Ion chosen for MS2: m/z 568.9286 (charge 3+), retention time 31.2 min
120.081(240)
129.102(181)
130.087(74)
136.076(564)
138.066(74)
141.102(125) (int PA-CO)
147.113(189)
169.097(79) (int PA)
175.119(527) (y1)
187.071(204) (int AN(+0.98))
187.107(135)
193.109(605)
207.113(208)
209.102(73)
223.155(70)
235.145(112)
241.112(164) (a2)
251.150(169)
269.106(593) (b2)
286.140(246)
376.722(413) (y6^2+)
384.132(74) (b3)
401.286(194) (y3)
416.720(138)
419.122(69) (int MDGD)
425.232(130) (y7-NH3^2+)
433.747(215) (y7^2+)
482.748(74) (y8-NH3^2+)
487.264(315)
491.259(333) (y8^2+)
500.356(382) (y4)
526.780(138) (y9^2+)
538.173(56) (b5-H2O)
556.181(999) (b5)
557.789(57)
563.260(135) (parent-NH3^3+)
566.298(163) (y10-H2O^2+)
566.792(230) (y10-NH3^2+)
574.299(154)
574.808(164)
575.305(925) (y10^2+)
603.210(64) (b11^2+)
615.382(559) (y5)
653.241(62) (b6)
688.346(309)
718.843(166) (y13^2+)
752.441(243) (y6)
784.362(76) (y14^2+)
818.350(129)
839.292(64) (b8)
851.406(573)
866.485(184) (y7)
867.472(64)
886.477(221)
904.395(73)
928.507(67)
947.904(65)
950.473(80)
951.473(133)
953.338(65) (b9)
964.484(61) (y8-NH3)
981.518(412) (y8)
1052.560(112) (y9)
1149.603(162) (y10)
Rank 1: HMDGDPAN(+0.98)NHDVLLR (prob. 95%)
Modifications: deamidation on N8
Chemical formula: C70H109N23O25S
Calculated mass: 1703.7686 Da
Source protein: Lipoprotein (Pden_0431, A1AZ51)
Residues: 182-196
Measured neutral mass: 1703.764 Da
Order not shown by the fragments: G4-D5

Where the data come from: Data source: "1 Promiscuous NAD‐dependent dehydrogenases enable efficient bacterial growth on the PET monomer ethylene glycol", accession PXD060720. The sample was sourced from Paracoccus denitrificans SD1. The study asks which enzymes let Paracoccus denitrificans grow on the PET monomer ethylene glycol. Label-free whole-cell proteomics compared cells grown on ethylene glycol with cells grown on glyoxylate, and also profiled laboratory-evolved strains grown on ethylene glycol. Conditions of this sample: material: cells. Enzymatic digestion was performed using trypsin. How were the spectra acquired? On Orbitrap Exploris 480, using HCD.